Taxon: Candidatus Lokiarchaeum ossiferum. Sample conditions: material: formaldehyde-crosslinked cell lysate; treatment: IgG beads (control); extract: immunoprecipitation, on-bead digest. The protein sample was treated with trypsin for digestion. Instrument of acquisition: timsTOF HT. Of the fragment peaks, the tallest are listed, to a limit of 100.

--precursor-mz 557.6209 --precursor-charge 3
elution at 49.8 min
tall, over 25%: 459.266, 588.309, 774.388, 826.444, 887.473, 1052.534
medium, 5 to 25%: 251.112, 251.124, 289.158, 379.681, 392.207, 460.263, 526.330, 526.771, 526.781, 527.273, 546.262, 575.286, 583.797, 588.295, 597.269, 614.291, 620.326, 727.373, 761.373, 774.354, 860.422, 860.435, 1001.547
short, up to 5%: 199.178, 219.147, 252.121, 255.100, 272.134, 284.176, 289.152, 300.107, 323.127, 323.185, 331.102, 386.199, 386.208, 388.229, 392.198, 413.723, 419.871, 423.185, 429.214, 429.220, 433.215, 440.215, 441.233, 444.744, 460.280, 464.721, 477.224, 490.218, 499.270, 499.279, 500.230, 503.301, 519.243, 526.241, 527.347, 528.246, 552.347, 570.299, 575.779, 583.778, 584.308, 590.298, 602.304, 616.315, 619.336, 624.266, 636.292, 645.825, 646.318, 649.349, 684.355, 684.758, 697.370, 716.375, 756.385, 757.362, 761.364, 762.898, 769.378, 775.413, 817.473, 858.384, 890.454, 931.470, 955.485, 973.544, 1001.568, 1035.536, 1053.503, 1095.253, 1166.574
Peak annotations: 284.176: y2 +HK | 499.270: y4 +QS | 614.291: y5 +D | 727.373: y6 +I | 826.444: y7 +V | 413.723: y7++ | 955.485: y8 +E | 1052.534: y9 +P | 526.771: y9++ | 1166.574: y10 +N | 583.797: y10++ | 392.198: b3 +FML | 619.336: b5 +IN | 716.375: b6 +P | 597.269: y5-NH3 | 575.286: y10-NH3++ | 602.304: b5-NH3 | 251.124: a2 | 440.215: internal NPEV
Putative peptide: FMLINPEVIDQSHK [0.99]
PTMs: none
Bonds covered: 9 of 13
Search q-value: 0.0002
Protein match: Uncharacterized protein (NEF87_004633, A0ABY6HY84)
Species: Candidatus Lokiarchaeum